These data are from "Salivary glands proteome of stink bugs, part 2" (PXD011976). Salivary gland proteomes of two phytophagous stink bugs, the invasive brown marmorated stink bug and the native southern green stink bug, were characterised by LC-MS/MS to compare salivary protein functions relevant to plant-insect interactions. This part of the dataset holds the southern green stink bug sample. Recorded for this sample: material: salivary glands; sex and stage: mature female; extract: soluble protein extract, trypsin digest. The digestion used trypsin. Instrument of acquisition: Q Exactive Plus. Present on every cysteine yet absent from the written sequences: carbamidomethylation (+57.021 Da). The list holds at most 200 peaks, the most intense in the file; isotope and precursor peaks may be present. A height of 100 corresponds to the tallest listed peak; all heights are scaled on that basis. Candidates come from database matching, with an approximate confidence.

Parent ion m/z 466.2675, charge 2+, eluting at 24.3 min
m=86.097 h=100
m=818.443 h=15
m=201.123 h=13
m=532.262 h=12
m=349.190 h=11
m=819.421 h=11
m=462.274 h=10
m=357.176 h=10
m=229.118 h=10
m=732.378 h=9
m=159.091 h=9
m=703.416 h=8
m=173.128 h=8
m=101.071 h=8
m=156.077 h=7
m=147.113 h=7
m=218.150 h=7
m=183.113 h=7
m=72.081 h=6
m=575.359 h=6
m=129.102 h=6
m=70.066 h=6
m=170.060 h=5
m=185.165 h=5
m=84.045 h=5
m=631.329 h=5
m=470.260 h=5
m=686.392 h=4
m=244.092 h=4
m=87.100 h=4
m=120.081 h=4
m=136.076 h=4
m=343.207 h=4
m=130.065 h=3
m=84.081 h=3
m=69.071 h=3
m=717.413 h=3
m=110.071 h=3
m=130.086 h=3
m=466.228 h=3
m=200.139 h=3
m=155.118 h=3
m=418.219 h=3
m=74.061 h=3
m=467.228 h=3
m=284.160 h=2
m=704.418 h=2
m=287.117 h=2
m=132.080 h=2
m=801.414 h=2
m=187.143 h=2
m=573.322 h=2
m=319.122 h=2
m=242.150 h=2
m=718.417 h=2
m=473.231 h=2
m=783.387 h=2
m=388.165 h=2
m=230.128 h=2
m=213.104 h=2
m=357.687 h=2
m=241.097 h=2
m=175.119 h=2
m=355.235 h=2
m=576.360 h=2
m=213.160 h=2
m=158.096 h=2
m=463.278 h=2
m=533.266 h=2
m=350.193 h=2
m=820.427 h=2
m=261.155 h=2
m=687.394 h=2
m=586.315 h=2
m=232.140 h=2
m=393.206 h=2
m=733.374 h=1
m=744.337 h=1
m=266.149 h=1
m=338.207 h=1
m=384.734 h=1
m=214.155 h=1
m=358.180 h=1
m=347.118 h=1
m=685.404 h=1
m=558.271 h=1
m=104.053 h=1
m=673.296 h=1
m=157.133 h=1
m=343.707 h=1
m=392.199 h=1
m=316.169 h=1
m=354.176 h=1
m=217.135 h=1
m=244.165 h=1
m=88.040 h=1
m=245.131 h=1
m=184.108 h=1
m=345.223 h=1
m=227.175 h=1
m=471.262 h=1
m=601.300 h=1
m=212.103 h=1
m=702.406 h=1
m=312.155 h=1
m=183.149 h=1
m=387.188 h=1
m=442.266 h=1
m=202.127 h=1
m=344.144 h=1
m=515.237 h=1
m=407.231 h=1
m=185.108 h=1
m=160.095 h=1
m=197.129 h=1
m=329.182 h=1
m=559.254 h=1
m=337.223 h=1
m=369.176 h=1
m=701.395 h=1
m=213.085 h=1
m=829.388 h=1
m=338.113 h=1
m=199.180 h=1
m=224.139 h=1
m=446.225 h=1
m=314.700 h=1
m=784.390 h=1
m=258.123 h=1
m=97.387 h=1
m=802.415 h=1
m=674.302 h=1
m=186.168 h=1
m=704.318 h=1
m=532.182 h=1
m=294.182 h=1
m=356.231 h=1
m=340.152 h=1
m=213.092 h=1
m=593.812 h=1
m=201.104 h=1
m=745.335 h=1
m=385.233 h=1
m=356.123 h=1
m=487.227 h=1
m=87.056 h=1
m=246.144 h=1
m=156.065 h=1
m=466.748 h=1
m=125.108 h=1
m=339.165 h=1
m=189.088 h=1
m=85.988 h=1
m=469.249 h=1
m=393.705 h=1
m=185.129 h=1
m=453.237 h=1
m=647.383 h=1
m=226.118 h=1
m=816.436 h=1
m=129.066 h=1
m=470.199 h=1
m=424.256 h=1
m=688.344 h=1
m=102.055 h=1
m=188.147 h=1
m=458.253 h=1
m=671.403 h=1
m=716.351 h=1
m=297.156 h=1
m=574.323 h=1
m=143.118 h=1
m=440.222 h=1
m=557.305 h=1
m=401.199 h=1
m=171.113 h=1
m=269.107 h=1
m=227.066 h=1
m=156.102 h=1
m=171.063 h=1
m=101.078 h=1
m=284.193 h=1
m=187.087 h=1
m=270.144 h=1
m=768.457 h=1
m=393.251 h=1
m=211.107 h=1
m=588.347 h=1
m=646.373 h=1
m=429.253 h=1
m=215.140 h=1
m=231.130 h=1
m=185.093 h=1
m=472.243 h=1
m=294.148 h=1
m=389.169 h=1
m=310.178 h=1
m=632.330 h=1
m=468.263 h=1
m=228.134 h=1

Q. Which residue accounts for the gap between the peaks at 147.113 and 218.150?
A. They sit 71.037 apart, and that matches alanine (A) (residue mass 71.037).

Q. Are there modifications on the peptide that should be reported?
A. Modifications to report: none.

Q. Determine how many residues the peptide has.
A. Residues: 8.

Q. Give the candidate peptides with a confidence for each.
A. IDQIIMAK
Probability: 99%

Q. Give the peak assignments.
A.
- y1, 147.113
- y2, 218.150
- y3, 349.190
- y4, 462.274
- y5, 575.359
- y6, 703.416
- y7, 818.443
- b2, 229.118
- b3, 357.176
- b4, 470.260
- y1-H2O, 129.102
- y1-NH3, 130.086
- y2-H2O, 200.139
- y6-NH3, 686.392
- y7-NH3, 801.414
- b2-H2O, 211.107
- b3-H2O, 339.165
- b3-NH3, 340.152
- b4-NH3, 453.237
- a2, 201.123
- a3, 329.182
- a4, 442.266
- int. II-CO, 199.180
- int. QI-CO, 214.155
- int. IM-CO, 217.135
- int. II, 227.175
- int. QI, 242.150
- int. DQ, 244.092
- int. IM, 245.131
- int. IMA, 316.169
- int. QII, 355.235
- int. IIMA, 429.253
- imm Q-NH3, 84.045
- imm K-NH3, 84.081
- imm L/I, 86.097
- imm D, 88.040
- imm Q, 101.071
- imm M, 104.053
- imm L/I+i, 87.100
- a2+i, 202.127
- y3+i, 350.193
- b3+i, 358.180
- y4+i, 463.278
- b4+i, 471.262
- y5+i, 576.360
- y6-NH3+i, 687.394
- y6+i, 704.418
- y7-NH3+i, 802.415

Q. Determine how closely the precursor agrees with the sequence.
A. The m/z should be 466.2677 in theory, so the error is -0.4 ppm.

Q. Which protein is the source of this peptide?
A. T-complex protein 1 subunit theta (NEZAVI_LOCUS10842, A0A9P0MSR5), residues 523 to 530.

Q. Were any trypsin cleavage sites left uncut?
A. Zero.

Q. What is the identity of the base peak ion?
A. m/z 86.097 corresponds to imm L/I, i.e. the immonium ion of leucine or isoleucine.